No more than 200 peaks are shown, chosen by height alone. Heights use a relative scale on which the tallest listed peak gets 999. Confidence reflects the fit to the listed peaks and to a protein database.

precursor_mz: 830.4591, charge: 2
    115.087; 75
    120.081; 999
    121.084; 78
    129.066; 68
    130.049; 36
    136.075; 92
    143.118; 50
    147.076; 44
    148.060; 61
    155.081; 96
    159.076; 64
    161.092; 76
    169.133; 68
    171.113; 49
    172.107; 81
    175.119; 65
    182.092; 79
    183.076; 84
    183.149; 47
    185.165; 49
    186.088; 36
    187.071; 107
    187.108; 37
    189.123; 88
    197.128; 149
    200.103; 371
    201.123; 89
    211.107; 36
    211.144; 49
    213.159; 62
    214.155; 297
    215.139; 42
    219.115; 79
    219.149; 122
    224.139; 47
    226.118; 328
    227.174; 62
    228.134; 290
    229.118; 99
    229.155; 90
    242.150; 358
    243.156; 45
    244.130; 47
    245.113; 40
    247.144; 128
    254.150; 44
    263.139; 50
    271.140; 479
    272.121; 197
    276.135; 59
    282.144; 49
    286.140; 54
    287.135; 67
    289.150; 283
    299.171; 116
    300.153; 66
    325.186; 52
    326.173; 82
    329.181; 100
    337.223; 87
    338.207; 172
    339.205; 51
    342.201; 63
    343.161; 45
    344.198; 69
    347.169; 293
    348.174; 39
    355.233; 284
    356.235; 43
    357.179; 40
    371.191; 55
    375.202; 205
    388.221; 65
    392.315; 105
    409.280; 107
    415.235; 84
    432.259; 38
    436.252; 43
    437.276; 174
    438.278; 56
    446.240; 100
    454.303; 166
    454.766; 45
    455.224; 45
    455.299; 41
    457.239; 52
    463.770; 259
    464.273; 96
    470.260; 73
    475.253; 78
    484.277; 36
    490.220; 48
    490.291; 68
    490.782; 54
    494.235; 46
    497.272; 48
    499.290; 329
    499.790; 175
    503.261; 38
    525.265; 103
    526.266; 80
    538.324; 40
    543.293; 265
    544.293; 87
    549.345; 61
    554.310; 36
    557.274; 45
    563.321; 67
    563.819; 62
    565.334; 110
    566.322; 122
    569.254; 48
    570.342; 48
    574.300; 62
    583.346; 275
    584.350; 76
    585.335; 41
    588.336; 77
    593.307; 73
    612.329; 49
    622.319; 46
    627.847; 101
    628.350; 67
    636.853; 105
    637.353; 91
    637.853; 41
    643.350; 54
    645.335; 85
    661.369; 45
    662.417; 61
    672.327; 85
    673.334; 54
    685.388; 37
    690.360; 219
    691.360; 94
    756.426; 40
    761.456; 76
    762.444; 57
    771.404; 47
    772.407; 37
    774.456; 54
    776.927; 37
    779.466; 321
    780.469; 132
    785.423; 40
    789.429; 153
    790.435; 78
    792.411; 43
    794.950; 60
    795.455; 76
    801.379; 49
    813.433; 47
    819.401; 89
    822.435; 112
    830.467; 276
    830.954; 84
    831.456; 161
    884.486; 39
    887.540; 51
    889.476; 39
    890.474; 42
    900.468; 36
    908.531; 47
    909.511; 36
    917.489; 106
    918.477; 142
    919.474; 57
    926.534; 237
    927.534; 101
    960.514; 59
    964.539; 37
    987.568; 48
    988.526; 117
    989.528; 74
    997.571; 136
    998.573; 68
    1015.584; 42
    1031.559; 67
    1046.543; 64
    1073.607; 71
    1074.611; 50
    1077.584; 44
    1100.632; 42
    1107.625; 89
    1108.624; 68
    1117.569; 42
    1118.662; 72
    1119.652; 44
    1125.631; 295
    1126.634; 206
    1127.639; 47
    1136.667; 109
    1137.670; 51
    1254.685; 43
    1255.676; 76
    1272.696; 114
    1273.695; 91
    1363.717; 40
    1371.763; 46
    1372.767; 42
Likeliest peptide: QILVEPVFAQFVQAA
Posterior probability: 0.99
Also possible: none
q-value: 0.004
Observed mass: 1658.904 Da
Termini: one end was not made by the enzyme
Matched peaks: 120.081 -> Imm-F, 121.084 -> Imm-F M+1, 161.092 -> y2, 214.155 -> a2, 224.139 -> b2-H2O, 242.150 -> b2, 243.156 -> b2 M+1, 271.140 -> y3-H2O, 272.121 -> y3-NH3, 289.150 -> y3, 299.171 -> VQA internal, 326.173 -> VEP internal, 337.223 -> b3-H2O, 338.207 -> b3-NH3, 342.201 -> LVE internal, 344.198 -> PVF internal, 347.169 -> FAQ internal, 348.174 -> FAQ internal M+1, 355.233 -> b3, 356.235 -> b3 M+1, 371.191 -> y4-NH3, 375.202 -> QFV internal, 388.221 -> y4, 415.235 -> PVFA internal, 437.276 -> b4-NH3, 438.278 -> b4-NH3 M+1, 446.240 -> VFAQ internal, 454.303 -> b4, 503.261 -> QFVQ internal, 543.293 -> PVFAQ internal, 544.293 -> PVFAQ internal M+1, 565.334 -> b5-H2O, 566.322 -> b5-NH3, 583.346 -> b5, 584.350 -> b5 M+1, 690.360 -> PVFAQF internal, 691.360 -> PVFAQF internal M+1, 761.456 -> b7-H2O, 762.444 -> b7-NH3, 779.466 -> b7, 780.469 -> b7 M+1, 908.531 -> b8-H2O, 909.511 -> b8-NH3, 926.534 -> b8, 927.534 -> b8 M+1, 997.571 -> b9, 998.573 -> b9 M+1, 1107.625 -> b10-H2O, 1108.624 -> b10-H2O M+1, 1125.631 -> b10, 1126.634 -> b10 M+1, 1127.639 -> b10 M+2, 1254.685 -> b11-H2O, 1255.676 -> b11-NH3, 1272.696 -> b11, 1273.695 -> b11 M+1, 1371.763 -> b12, 1372.767 -> b12 M+1

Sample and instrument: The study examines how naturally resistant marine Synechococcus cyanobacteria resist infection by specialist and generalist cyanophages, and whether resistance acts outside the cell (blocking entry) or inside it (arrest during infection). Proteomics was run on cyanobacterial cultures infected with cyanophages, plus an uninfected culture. Sample details: organism: Synechococcus; treatment: cyanophage infection. Cleaved with trypsin. Fragmentation was carried out by HCD, with Q Exactive as the instrument.